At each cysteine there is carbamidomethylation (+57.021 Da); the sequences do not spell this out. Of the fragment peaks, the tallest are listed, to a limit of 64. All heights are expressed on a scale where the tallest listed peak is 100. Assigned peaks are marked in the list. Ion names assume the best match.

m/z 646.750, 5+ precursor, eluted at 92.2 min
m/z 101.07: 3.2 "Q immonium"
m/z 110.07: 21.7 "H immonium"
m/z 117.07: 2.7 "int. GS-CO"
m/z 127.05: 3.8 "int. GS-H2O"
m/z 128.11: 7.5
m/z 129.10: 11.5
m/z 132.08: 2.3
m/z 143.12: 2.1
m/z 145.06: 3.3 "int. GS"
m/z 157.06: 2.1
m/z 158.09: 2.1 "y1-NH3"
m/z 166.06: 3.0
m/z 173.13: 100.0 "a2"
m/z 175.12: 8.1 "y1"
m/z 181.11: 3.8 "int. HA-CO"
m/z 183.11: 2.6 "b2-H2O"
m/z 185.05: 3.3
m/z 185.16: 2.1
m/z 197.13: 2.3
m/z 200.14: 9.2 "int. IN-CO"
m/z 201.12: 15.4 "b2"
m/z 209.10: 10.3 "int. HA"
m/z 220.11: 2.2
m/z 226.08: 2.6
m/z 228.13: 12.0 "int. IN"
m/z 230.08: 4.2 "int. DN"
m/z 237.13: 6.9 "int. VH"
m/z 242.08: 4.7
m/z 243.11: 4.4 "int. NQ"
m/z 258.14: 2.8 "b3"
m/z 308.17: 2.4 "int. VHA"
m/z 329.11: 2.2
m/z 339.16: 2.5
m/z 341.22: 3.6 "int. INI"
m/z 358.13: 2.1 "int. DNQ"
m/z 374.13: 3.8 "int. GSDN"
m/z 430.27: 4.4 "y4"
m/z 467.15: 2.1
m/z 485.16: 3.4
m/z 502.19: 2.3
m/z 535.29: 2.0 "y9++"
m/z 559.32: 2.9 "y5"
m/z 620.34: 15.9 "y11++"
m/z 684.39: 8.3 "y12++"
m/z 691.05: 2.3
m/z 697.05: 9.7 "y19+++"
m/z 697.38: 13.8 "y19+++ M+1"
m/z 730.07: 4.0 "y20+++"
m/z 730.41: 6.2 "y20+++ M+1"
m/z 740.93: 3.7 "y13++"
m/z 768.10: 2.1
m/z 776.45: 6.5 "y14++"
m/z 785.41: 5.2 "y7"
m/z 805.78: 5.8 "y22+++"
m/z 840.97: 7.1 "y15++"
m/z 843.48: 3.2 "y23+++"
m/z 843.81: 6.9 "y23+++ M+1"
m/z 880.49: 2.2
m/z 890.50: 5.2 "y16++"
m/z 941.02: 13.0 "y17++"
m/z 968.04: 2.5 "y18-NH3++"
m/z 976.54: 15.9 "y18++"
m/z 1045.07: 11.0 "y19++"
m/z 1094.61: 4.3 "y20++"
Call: SLGSDNQINIVHATVEALKGLQRPEEIAAR (prob. 99%)
PTMs: none | Calculated mass: 3228.7215 Da | Bonds covered: 19 of 29 | Protein: Small ribosomal subunit protein uS5 (rpsE, P46790) | Organism: Streptomyces coelicolor | Observed mass: 3228.714 Da | Order not fixed by the main ion series: S1-L2, S4-Q7, N9-I10, G20-L21, Q22-R23, P24-E25, I27-A29

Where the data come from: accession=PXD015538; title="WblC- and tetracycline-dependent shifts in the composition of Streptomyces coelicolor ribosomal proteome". The sample derives from Streptomyces coelicolor A3(2). Sample conditions: strain: A3(2); material: 70S ribosome fraction; genotype: wild type; treatment: untreated. Enzymatic digestion was performed using trypsin. Data were collected with HCD fragmentation on Q Exactive.